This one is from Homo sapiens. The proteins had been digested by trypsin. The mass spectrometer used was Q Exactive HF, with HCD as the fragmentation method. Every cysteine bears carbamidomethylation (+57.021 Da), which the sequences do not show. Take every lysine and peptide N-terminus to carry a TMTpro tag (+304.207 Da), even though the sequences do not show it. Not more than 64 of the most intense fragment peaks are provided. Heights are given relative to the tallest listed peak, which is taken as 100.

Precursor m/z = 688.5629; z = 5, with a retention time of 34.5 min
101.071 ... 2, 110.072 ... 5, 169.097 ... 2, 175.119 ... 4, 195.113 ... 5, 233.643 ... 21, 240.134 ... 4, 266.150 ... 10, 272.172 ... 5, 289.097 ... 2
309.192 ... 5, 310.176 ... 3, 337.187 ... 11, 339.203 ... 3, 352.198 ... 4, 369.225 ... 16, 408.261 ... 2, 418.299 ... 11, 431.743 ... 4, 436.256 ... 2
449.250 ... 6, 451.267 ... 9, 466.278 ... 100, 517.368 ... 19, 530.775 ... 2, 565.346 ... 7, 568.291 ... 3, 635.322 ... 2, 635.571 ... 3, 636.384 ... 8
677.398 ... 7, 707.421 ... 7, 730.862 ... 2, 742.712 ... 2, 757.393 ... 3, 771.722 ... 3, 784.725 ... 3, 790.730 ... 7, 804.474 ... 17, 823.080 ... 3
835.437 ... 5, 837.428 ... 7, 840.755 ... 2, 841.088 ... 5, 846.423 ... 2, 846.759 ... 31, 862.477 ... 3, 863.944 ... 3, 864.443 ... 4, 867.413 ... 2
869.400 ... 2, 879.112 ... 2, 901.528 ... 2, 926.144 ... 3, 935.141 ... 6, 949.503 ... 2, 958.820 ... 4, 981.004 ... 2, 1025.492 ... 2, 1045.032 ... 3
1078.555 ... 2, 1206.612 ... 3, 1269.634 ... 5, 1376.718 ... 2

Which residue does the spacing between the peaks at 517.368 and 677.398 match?
Between the peaks lies a gap of 160.030, matching cysteine (C) with carbamidomethylation, for which the residue mass is 160.031.

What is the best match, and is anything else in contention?
* LVCQGSEGALGHGVGPHQHSGPAPPAAVPPPR: 99%

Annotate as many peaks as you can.
y4 (466.28), b23+++ (846.76), y4++ (233.64), b2 (517.37), y8 (804.47), y3 (369.23), b1 (418.30), int. APPA (337.19), int. PAP (266.15), y9++ (451.27), y6 (636.38), b3 (677.40), y7 (707.42), y5 (565.35), b21+++ (790.73), y4-NH3 (449.25), b26+++ (935.14), b14++ (835.44), H immonium (110.07), y2 (272.17), b23++ (1269.63), int. PP (195.11), b27+++ (958.82), y3-NH3 (352.20), y1 (175.12), int. PAA (240.13), b15++ isotope (864.44), b9 (1206.61), b18++ (1045.03), int. PAAV (339.20), b22+++ (823.08), b20+++ (771.72), b15++ (863.94), b5 (862.48), b12++ (757.39), int. CQ (289.10), int. PPAAV (436.26), b6 (949.50), b7 (1078.56), int. PA (169.10), b24+++ (879.11), y9 (901.53), b11 (1376.72), Q immonium (101.07), b19+++ (742.71), b17++ (981.00)

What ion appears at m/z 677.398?
The peak at m/z 677.398 is the ion b3, which here means the first 3 residues (LVC), charge 1+.